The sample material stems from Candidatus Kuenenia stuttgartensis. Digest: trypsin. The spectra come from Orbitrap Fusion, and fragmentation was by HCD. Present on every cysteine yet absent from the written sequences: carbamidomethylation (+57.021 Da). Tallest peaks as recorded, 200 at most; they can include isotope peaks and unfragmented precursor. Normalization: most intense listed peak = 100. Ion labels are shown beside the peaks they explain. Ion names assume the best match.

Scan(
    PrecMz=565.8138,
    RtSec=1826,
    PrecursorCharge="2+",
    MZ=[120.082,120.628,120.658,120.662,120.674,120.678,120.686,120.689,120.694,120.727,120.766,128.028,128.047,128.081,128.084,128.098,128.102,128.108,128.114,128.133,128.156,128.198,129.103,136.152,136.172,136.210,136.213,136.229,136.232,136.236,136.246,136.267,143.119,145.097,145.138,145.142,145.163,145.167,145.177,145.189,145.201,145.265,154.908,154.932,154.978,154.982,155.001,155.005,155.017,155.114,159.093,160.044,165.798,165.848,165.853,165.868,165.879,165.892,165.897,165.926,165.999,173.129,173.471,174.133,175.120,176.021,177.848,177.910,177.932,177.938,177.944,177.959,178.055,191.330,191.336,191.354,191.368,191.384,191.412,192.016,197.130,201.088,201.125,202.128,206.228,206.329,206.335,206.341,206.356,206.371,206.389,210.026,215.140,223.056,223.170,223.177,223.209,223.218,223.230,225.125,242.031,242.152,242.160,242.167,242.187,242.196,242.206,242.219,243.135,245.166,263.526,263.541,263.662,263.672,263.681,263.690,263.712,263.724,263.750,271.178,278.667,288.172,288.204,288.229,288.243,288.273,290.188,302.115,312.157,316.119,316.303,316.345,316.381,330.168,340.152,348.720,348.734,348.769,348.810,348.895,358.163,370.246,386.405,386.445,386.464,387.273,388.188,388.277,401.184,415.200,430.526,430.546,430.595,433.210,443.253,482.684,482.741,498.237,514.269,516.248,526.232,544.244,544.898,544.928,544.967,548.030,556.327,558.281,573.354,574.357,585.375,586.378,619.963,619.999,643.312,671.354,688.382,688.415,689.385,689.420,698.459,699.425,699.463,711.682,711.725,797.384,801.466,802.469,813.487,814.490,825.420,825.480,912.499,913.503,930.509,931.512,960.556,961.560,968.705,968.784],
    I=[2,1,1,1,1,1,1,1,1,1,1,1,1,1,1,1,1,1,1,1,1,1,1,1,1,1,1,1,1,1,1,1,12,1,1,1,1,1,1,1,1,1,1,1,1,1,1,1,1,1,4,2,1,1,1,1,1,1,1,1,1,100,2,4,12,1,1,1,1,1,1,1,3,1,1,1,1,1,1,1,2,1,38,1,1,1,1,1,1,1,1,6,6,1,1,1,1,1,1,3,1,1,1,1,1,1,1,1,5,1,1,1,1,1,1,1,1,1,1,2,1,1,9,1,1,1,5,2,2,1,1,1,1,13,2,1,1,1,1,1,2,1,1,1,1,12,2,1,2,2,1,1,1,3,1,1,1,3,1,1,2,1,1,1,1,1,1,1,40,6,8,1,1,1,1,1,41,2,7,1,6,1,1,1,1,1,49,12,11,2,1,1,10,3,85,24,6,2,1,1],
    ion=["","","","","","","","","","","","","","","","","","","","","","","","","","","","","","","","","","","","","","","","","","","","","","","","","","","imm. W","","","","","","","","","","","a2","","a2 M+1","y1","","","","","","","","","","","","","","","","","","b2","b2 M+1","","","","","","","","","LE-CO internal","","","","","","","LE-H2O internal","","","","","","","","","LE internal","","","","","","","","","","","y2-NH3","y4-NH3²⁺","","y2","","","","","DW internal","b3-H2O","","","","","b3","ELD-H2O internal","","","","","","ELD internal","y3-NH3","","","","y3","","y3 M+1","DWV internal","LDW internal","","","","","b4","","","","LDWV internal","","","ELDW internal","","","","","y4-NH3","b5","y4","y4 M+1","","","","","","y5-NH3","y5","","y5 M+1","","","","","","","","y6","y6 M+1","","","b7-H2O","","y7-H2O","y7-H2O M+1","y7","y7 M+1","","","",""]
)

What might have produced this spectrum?
1. SLELDWVIR (very high, 99%)

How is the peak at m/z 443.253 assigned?
mz=443.253; ion=b4; description=the first 4 residues (SLEL), charge 1+